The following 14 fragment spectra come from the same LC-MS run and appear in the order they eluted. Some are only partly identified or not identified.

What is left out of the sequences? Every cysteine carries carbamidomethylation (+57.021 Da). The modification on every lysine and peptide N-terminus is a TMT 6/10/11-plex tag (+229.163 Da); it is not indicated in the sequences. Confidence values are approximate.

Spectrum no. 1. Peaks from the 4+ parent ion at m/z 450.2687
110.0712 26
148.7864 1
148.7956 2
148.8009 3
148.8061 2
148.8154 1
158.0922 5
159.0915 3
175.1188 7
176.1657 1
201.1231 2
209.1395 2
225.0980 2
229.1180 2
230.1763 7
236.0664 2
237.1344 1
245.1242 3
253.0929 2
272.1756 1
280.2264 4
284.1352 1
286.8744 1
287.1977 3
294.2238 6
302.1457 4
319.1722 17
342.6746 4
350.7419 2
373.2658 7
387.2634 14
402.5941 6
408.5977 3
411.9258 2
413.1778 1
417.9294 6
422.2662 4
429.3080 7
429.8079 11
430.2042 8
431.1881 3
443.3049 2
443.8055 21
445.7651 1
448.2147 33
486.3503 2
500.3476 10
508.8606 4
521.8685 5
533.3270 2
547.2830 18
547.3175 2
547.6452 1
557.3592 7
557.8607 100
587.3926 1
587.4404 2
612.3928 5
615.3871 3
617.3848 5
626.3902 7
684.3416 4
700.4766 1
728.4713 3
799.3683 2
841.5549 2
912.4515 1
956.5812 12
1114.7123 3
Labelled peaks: nothing assigned
Best hit: no confident match
Observed mass: 1797.046 Da

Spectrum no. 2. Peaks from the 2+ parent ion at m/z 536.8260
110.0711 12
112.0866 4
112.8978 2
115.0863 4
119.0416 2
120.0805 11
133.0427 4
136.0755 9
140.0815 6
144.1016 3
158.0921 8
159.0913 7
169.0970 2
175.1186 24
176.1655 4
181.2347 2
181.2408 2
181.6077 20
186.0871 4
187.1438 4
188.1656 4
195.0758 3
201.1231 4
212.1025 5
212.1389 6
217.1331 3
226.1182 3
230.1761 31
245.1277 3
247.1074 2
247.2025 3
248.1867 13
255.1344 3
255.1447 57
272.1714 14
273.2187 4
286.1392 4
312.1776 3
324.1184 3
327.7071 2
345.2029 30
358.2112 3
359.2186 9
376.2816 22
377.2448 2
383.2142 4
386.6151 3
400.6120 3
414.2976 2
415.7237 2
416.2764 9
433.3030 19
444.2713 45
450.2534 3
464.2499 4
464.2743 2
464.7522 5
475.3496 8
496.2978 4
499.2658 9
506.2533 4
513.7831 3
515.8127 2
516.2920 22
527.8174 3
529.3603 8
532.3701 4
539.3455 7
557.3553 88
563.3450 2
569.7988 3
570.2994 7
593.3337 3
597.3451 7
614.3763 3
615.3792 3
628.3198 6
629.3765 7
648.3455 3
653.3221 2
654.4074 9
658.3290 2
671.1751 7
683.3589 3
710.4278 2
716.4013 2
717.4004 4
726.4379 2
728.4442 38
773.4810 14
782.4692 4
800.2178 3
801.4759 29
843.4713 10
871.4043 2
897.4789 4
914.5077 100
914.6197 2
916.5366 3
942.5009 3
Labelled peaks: y1 +R = 175.1186 | y2 +P = 272.1714 | y4 +PF = 516.2920 | y5 +I = 629.3765 | y6 +V = 728.4442 | b1 +D = 345.2029 | b2 +V = 444.2713 | b3 +I = 557.3553 | b4 +P = 654.4074 | b5 +F = 801.4759 | y1-NH3 = 158.0921 | y2-NH3 = 255.1447 | y4-NH3 = 499.2658 | b3-H2O = 539.3455 | a2 = 416.2764 | a3 = 529.3603 | a5 = 773.4810 | prec-H2O^2 = 527.8174 | internal-PF-CO = 217.1331 | internal-PF = 245.1277 | internal-IPF = 358.2112 | Imm-R-NH3 = 112.0866 | Imm-F = 120.0805
Best hit: DVIPFPR
Confidence: 70%
Also possible: other 30%
Observed mass: 1071.637 Da

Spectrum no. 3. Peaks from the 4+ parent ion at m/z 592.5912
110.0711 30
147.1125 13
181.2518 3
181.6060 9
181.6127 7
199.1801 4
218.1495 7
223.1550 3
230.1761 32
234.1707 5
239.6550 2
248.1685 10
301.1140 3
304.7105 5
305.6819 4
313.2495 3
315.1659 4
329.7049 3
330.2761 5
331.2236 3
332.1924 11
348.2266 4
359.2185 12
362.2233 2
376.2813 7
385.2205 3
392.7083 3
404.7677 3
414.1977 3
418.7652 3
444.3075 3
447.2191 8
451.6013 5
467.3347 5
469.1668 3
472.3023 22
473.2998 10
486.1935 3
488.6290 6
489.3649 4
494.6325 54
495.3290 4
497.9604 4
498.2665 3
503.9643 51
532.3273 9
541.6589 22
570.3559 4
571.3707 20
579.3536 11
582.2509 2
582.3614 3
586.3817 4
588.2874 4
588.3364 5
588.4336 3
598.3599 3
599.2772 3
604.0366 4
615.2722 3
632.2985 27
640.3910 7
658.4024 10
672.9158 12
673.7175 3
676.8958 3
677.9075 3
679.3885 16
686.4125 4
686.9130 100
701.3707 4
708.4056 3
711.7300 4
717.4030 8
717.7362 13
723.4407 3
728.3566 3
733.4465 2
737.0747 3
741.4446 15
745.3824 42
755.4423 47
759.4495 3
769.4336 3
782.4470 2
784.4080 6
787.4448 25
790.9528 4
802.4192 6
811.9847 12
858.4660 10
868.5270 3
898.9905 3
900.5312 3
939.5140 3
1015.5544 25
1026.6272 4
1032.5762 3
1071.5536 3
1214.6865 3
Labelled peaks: nothing assigned
Best hit: unidentified
Observed mass: 2366.336 Da

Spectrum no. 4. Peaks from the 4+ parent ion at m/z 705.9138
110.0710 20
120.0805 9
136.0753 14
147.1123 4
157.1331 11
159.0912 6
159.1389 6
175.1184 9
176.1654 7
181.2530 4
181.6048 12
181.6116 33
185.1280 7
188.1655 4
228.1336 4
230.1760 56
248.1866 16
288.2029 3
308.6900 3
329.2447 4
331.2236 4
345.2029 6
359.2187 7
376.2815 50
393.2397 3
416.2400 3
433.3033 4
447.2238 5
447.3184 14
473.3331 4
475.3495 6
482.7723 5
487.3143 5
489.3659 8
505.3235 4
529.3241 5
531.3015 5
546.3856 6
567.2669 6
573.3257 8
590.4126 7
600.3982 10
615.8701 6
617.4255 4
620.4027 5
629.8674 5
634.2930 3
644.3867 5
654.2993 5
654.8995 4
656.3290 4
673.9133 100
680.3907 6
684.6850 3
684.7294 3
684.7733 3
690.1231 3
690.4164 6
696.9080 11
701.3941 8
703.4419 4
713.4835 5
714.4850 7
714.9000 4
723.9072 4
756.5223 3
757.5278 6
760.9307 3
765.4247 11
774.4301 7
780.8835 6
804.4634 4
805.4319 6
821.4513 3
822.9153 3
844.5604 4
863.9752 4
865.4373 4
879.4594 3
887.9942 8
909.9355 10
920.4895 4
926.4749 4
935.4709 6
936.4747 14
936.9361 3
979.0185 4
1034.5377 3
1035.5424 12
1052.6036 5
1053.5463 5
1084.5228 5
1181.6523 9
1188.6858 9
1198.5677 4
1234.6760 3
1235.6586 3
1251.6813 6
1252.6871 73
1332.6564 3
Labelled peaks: y1 +K = 376.2815 | y2 +L = 489.3659 | y3 +T = 590.4126 | b6^2 = 573.3257 | b7^2 +I = 629.8674 | b8^2 +T = 680.3907 | b9^2 +S = 723.9072 | b10^2 +T = 774.4301 | b12^2 +LN = 887.9942 | b9-H2O^2 = 714.9000 | b10-H2O^2 = 765.4247
Best hit: NKNESNITSTLNISQQTLK
Confidence: 90%
Modified residues: only the fixed ones
Precursor error: +10.6 ppm
Observed mass: 2819.626 Da

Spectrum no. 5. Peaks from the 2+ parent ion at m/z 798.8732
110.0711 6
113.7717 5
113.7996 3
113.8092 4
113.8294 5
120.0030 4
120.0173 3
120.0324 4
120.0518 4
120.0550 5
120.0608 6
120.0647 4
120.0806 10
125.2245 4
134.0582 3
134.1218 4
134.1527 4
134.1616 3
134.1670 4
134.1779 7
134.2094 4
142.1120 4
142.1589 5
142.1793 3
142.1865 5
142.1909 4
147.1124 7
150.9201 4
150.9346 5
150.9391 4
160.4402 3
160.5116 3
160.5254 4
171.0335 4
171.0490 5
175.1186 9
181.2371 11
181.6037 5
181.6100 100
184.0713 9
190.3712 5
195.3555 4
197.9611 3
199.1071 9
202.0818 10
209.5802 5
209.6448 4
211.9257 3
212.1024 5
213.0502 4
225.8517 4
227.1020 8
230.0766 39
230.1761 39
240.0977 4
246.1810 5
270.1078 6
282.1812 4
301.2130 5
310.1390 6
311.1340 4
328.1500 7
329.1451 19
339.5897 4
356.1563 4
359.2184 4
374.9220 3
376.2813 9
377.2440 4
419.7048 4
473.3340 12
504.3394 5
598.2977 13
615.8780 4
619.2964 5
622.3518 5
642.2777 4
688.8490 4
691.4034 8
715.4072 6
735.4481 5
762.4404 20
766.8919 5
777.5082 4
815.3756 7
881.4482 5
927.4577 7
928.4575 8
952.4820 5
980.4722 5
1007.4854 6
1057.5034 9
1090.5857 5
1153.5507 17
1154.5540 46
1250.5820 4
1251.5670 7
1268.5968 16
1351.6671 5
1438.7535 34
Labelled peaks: nothing assigned
Best hit: none found
Observed mass: 1595.732 Da

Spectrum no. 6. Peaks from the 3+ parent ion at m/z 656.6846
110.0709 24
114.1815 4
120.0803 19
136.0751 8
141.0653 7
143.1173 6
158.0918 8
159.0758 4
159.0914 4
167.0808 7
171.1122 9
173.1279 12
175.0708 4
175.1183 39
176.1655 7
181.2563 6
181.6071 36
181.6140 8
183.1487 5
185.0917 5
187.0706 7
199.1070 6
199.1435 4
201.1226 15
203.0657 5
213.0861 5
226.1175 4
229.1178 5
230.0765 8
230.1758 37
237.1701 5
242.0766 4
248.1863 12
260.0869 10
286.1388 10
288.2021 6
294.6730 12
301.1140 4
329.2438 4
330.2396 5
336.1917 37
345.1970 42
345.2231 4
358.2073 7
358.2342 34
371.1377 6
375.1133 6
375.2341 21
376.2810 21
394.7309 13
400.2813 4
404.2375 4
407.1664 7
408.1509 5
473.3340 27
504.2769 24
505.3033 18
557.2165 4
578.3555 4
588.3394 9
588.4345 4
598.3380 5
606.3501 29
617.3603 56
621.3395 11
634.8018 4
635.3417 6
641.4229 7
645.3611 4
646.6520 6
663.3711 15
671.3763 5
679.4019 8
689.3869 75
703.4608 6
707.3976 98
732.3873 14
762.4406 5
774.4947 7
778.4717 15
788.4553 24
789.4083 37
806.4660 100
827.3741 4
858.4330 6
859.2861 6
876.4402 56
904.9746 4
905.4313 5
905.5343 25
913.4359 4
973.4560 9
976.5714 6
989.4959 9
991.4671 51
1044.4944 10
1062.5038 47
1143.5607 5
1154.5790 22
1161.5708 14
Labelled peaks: nothing assigned
Best hit: none found
Observed mass: 1967.032 Da
A peptide near this m/z would explain some peaks: QFTTVVADSGDIESIR (3+), giving y1 = 175.1183 | y2 = 288.2021 | y3 = 375.2341 | y4 = 504.2769 | y5 = 617.3603 | b4 = 707.3976 | y6 = 732.3873 | y7 = 789.4083 | b5 = 806.4660 | y8 = 876.4402 | b6 = 905.5343 | b7 = 976.5714 | y9 = 991.4671 | y10 = 1062.5038 | y11 = 1161.5708

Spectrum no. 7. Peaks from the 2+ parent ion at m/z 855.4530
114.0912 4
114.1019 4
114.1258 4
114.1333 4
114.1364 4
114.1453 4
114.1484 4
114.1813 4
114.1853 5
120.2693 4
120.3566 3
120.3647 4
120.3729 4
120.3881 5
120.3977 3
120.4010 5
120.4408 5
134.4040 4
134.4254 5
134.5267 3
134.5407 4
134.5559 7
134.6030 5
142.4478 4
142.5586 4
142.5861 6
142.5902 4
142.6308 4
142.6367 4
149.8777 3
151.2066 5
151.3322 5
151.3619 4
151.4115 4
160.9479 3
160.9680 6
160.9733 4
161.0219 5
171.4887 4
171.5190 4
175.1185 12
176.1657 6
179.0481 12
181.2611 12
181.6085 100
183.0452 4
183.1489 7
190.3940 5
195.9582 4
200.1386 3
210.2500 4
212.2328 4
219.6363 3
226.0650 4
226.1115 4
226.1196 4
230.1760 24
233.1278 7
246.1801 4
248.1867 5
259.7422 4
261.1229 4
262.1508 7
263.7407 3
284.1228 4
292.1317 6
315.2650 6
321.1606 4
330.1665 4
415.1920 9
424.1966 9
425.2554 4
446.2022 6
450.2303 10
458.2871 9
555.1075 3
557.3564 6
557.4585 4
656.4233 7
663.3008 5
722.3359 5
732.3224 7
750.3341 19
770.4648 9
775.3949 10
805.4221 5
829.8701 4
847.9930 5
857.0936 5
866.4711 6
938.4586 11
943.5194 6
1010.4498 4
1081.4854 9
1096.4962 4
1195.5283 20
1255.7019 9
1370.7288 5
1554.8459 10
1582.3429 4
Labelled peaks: nothing assigned
Best hit: no peptide assigned
Observed mass: 1708.891 Da

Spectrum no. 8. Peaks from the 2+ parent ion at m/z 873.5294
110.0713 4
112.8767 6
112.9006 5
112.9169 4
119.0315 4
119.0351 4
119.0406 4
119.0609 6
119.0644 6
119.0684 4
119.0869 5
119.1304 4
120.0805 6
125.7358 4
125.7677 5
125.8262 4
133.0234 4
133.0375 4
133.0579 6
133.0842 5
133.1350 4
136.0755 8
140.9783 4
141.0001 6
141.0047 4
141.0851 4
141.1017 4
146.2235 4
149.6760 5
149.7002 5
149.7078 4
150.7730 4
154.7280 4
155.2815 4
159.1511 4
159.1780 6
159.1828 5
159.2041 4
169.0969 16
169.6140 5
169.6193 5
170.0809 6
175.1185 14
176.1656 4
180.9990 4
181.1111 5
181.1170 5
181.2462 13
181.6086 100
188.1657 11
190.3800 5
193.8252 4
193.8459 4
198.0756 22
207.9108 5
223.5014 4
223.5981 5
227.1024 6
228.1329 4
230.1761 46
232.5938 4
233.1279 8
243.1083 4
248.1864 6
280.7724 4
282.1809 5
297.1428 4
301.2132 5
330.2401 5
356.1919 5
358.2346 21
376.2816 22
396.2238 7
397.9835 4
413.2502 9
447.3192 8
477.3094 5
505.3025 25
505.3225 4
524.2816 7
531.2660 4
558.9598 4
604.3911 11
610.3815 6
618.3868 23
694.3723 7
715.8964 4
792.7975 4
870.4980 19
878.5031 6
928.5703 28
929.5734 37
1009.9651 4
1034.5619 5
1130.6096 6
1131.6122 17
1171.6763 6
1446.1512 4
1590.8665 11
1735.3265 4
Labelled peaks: nothing assigned
Best hit: not identified
Observed mass: 1745.044 Da

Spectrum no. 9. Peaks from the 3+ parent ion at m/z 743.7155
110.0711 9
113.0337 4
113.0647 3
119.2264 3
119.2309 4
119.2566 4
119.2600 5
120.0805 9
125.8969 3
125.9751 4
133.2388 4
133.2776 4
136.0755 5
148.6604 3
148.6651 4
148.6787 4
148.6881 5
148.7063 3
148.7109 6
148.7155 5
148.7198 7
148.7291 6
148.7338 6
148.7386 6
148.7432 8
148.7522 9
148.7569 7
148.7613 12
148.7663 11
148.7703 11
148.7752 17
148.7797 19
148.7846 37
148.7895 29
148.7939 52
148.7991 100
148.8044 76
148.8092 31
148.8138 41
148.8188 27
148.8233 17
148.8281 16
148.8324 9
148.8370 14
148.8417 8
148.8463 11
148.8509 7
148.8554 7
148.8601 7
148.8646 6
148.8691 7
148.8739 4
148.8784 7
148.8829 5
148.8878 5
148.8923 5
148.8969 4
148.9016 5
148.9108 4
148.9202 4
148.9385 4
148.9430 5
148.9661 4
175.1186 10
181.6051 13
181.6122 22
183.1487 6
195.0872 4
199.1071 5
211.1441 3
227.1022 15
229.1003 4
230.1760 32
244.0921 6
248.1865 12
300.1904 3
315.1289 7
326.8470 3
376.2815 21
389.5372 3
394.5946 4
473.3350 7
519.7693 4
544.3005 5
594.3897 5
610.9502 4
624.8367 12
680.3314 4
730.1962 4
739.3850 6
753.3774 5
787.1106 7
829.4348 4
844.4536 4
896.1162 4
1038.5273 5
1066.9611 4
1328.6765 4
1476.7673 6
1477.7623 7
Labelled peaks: nothing assigned
Best hit: no confident match
Observed mass: 2228.125 Da

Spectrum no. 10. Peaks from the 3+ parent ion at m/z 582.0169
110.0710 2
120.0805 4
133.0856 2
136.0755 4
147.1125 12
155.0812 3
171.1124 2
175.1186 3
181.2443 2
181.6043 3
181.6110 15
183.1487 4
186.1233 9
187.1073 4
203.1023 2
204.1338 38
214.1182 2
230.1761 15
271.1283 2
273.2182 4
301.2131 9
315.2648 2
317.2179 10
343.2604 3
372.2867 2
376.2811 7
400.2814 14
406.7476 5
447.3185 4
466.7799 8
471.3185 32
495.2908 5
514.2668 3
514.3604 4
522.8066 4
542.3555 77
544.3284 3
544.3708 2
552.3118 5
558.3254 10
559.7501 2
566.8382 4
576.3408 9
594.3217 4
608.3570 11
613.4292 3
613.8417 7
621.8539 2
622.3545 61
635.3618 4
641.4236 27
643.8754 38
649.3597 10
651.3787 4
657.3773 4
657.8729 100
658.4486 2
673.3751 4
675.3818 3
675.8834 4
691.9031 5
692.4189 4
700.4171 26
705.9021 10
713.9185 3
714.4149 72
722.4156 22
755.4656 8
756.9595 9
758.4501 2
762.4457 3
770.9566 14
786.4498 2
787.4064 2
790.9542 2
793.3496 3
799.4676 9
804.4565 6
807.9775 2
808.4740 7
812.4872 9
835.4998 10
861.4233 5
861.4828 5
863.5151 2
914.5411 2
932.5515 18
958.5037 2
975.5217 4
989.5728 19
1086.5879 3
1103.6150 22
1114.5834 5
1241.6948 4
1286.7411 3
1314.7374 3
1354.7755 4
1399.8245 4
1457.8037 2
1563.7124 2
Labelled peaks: nothing assigned
Best hit: no confident match
Observed mass: 1743.029 Da

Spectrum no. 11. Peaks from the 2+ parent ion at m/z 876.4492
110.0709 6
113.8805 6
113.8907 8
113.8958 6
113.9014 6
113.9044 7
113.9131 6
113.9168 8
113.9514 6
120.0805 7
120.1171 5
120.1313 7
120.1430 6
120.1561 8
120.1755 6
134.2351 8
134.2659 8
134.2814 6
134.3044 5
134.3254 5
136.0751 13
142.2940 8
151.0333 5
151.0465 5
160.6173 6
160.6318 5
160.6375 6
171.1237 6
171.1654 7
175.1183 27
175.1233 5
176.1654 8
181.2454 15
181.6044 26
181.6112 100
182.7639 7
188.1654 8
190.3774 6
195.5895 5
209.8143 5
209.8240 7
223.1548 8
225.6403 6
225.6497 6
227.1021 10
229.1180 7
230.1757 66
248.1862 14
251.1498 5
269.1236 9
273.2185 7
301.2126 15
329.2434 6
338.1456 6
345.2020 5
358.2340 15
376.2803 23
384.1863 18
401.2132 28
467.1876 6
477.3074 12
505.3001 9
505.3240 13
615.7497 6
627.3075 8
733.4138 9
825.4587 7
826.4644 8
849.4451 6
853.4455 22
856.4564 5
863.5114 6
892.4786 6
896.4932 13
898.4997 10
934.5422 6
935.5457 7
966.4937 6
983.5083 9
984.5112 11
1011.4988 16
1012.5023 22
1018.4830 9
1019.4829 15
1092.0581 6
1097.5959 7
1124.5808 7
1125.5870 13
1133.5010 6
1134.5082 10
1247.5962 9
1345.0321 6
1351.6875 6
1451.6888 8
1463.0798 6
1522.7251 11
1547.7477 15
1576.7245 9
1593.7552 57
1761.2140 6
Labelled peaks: nothing assigned
Best hit: no confident match
Observed mass: 1750.884 Da

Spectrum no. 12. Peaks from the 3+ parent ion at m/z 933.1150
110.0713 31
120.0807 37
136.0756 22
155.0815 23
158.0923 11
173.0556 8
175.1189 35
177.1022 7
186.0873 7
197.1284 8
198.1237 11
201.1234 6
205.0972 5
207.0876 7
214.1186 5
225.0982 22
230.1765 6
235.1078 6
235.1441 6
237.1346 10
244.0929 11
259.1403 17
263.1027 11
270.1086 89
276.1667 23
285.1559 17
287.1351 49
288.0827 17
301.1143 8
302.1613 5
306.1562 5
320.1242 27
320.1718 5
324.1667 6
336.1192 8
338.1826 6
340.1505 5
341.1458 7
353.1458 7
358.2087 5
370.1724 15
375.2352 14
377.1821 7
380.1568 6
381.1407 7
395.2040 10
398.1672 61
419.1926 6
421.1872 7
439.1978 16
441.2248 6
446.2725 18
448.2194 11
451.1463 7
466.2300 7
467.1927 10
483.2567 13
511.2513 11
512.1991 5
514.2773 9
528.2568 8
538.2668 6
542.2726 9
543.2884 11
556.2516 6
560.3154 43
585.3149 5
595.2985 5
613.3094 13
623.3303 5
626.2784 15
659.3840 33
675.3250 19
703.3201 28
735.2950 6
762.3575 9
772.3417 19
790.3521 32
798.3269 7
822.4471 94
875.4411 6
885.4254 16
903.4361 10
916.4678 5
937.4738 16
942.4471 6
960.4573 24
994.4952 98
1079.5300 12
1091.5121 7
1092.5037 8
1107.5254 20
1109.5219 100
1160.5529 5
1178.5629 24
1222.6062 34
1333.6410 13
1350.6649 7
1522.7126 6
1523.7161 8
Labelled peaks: nothing assigned
Best hit: no reliable match
Observed mass: 2796.323 Da

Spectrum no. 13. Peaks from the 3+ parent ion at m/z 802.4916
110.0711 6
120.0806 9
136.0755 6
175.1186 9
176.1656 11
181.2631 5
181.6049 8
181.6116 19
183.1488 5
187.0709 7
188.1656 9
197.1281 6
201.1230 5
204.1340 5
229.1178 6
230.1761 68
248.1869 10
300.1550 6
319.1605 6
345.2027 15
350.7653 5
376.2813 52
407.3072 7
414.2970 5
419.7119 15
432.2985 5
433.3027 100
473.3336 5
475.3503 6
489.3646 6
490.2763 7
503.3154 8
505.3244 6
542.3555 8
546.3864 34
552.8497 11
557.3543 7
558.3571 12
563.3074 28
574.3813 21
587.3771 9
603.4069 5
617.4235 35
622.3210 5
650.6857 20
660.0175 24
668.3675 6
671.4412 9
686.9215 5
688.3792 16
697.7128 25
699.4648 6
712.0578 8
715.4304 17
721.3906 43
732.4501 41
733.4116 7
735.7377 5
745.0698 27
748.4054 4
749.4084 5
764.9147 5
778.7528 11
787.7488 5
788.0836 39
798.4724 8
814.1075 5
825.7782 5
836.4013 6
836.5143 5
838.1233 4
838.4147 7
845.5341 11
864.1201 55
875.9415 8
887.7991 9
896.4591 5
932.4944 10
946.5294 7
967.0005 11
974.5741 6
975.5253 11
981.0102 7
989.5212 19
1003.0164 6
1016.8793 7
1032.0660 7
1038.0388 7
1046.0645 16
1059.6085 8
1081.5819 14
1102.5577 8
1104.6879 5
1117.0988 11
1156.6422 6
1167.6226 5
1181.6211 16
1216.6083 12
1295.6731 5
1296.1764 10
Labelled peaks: nothing assigned
Best hit: none found
Observed mass: 2404.453 Da

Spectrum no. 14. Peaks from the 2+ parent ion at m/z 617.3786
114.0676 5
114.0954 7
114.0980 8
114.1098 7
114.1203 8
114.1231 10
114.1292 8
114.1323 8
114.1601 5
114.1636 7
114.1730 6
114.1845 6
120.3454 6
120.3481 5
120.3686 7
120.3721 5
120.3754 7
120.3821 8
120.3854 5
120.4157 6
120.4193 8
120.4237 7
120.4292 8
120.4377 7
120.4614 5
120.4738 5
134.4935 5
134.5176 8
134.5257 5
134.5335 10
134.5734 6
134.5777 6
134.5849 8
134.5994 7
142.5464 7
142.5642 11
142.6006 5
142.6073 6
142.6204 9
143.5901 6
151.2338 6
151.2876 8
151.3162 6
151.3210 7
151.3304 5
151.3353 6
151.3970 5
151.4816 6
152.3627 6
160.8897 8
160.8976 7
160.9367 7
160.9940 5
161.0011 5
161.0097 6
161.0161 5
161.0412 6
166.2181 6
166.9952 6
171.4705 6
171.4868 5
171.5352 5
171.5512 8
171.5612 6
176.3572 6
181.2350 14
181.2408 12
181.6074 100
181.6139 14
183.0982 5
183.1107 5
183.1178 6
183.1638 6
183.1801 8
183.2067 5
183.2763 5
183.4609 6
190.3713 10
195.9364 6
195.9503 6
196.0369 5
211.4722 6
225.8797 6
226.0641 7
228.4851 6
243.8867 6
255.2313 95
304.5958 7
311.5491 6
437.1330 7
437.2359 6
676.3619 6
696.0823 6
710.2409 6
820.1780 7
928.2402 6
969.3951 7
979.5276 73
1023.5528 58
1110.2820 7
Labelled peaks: nothing assigned
Best hit: not identified
Observed mass: 1232.743 Da

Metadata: Organism: Escherichia coli. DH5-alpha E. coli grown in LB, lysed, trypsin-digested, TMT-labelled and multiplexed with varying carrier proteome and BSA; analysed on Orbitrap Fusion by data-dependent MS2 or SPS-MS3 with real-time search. Cleavage enzyme: trypsin. Tandem mass spectra were obtained on Orbitrap Fusion by means of HCD fragmentation.